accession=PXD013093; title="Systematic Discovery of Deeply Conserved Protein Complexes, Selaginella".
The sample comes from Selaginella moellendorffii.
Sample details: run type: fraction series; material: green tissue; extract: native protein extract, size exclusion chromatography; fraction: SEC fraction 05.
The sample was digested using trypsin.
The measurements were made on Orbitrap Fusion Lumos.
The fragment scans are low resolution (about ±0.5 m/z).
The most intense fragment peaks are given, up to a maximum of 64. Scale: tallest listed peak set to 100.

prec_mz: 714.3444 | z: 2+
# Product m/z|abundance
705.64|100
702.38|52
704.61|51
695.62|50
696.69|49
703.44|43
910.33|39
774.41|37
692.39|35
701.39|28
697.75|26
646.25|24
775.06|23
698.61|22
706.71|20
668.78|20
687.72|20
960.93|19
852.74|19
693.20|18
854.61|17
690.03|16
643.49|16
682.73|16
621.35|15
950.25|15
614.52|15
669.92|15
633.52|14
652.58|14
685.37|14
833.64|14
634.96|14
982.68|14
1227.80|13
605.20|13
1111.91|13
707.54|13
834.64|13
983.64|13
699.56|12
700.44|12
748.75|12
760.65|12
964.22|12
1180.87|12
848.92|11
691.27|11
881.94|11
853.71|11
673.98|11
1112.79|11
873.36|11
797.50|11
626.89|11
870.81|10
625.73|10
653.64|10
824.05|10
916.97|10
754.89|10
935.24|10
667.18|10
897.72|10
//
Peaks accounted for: [(614.52, "y11++"), (705.64, "parent-H2O++")]
Likeliest peptide: SISSAQFFNDPSK (prob. 0.90)
Modified residues: none | Calculated mass: 1426.6729 Da | Precursor mass error: +1.0 ppm | Share of listed intensity explained: 9% | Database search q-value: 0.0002 | Neutral mass: 1426.674 Da | Residues the ladder does not order: S1-I2, S3-K13